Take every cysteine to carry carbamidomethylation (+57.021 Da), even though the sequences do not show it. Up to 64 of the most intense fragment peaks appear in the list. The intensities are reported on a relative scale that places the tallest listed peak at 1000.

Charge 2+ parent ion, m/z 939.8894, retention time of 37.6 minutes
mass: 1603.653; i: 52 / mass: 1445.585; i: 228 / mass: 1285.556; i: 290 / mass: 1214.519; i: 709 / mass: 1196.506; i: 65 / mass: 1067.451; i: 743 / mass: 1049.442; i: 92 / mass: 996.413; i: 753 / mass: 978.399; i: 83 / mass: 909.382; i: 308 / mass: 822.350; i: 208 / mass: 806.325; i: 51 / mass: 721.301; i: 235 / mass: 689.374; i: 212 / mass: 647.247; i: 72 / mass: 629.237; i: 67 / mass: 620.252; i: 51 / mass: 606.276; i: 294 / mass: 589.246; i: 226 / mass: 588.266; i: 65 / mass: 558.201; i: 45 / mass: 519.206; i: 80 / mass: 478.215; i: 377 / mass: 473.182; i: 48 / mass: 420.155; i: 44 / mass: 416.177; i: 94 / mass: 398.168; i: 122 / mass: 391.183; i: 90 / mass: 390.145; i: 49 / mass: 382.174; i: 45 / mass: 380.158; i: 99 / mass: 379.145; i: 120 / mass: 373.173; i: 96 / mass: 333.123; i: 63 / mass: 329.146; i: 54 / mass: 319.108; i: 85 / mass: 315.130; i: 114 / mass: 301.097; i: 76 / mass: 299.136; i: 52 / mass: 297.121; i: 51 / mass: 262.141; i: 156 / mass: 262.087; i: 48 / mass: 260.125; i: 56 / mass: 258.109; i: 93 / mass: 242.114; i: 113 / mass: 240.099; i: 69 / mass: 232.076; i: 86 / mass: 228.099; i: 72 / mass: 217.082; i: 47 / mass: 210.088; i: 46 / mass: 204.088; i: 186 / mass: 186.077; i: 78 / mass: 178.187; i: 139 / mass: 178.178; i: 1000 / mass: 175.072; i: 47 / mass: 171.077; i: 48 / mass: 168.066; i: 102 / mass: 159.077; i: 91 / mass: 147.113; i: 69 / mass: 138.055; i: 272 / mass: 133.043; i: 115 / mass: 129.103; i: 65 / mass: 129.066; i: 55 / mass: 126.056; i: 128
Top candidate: SSTGTCAFASSTDQSEDK (almost certain, 99%)
PTMs: only the fixed ones
Monoisotopic mass: 1877.7585 Da
Precursor error: +3.0 ppm
Matched intensity: 68%
Bonds covered: 15 of 17
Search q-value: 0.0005
Observed mass: 1877.764 Da
Termini: one end was not made by the enzyme
Order taken from the database: G4-T5
Assignments: 147.113 -> y1; 262.141 -> y2; 391.183 -> y3; 478.215 -> y4; 606.276 -> y5; 721.301 -> y6; 822.350 -> y7; 909.382 -> y8; 996.413 -> y9; 1067.451 -> y10; 1214.519 -> y11; 1285.556 -> y12; 1445.585 -> y13; 1603.653 -> y15; 175.072 -> b2; 129.103 -> y1-H2O; 373.173 -> y3-H2O; 588.266 -> y5-H2O; 589.246 -> y5-NH3; 978.399 -> y9-H2O; 1049.442 -> y10-H2O; 1196.506 -> y11-H2O; 258.109 -> b3-H2O; 315.130 -> b4-H2O; 416.177 -> b5-H2O; 647.247 -> b7-H2O; 159.077 -> internal TG; 217.082 -> internal TD; 232.076 -> internal CA; 242.114 -> internal TGT-H2O; 260.125 -> internal TGT; 262.087 -> internal TC; 301.097 -> internal GTC-H2O; 319.108 -> internal GTC; 333.123 -> internal TCA; 379.145 -> internal CAF; 390.145 -> internal GTCA; 420.155 -> internal TGTC; 133.043 -> imm. C(cam)

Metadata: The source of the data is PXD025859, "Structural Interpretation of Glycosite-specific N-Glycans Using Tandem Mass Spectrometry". The sample: organism: Mus musculus; material: brain; treatment: fucosidase. Proteins were subjected to digestion with trypsin. Precursors were fragmented using HCD; instrument: Orbitrap Fusion Lumos.